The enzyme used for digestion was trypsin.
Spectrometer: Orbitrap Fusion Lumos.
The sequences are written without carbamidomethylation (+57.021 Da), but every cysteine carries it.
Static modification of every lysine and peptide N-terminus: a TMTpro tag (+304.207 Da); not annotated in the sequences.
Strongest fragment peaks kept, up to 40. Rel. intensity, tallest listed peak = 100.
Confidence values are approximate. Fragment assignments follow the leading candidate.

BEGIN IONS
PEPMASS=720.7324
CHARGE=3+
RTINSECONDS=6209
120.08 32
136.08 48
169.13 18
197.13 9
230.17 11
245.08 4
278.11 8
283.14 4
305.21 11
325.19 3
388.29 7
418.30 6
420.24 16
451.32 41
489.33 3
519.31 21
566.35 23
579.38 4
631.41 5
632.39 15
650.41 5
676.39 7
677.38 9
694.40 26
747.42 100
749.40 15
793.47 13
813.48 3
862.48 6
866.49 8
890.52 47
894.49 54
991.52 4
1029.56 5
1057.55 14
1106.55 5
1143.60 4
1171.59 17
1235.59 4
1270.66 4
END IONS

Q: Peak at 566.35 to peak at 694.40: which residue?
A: A difference of 128.05 is observed; it matches glutamine (Q), residue mass 128.06.

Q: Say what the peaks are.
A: b4+ 747.42; b5+ 894.49; imm. Y 136.08; y5+ 890.52; y1+ 451.32; imm. F 120.08; y3+ 694.40; y2+ 566.35; b2+ 519.31; internal VP-CO 169.13; b7+ 1171.59; b1+ 420.24; b3+ 632.39; b6+ 1057.55; y4+ 793.47; whole tag 305.21; y3-NH3+ 677.38; internal VP 197.13; a5+ 866.49; internal YN 278.11; y3-H2O+ 676.39; a6+ 1029.56; a7+ 1143.60; b8+ 1270.66; internal PVQ 325.19

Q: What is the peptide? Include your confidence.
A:
- DVLDFYNVPVQDK (confidence 99%)

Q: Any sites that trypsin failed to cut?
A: No.

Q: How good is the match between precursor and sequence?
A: Computed m/z 720.7326, giving -0.3 ppm error.